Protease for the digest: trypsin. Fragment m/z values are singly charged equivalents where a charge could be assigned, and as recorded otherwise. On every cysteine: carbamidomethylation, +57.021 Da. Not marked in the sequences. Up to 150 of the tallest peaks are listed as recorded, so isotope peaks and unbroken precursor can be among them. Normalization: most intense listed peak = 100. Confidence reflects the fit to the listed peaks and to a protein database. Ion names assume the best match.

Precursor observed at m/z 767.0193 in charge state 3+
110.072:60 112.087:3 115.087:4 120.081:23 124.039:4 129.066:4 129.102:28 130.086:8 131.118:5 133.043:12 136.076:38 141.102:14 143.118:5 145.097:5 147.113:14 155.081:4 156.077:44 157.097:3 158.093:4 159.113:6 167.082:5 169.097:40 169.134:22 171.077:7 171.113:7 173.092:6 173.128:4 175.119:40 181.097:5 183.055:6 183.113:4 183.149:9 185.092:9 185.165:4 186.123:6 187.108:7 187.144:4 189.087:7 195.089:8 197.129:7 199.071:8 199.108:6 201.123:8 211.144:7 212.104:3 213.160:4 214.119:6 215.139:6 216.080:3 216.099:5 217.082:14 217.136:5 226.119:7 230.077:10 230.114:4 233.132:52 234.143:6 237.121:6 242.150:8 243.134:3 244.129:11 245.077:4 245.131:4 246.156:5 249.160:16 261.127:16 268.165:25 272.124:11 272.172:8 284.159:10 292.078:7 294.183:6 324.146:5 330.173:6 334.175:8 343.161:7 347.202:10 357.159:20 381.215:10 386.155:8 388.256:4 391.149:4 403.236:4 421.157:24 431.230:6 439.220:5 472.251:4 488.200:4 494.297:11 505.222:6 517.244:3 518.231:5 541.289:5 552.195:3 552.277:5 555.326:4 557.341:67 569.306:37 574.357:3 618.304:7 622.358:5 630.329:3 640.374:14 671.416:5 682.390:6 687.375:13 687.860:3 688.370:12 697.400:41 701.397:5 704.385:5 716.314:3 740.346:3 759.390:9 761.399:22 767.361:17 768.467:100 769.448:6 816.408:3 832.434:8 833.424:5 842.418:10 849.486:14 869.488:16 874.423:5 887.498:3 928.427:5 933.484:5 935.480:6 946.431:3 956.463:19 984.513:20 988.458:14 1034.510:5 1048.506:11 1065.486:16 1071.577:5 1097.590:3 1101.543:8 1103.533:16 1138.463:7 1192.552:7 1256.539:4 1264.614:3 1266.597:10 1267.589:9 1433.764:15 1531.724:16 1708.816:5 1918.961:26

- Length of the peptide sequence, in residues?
  20 amino acid residues.

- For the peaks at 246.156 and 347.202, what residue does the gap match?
  The match is threonine (T): gap 101.046, residue mass 101.048.

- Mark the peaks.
  immonium R-NH3 112.087; immonium C(cam) 133.043; y(1)-NH3 158.093; y(1) 175.119; b(2)-CH4SO 197.129; int(TAG-H2O) 212.104; int(TAG) 230.114; a(2) 233.132; y(2) 246.156; b(2) 261.127; y(3)-NH3 330.173; y(3) 347.202; b(3)-CH4SO 357.159; int(CMV) 391.149; b(3) 421.157; b(4)-CH4SO 488.200; b(4) 552.195; y(5) 557.341; y(6)-CH4SO 640.374; y(7)-CH4SO 697.400; y(7) 761.399; y(8) 832.434; y(9)-CH4SO 869.488; y(16)++ 874.423; y(9) 933.484; y(10)-CH4SO 984.513; y(10) 1048.506; y(11)-CH4SO 1097.590; b(9) 1138.463

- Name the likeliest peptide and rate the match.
  M[+15.9949]LCMVDKDELDTAGM[+15.9949]PLTAR
Confidence: confident

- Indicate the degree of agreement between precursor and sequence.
  The calculated value is m/z 767.0194, and the resulting error is -0.1 ppm.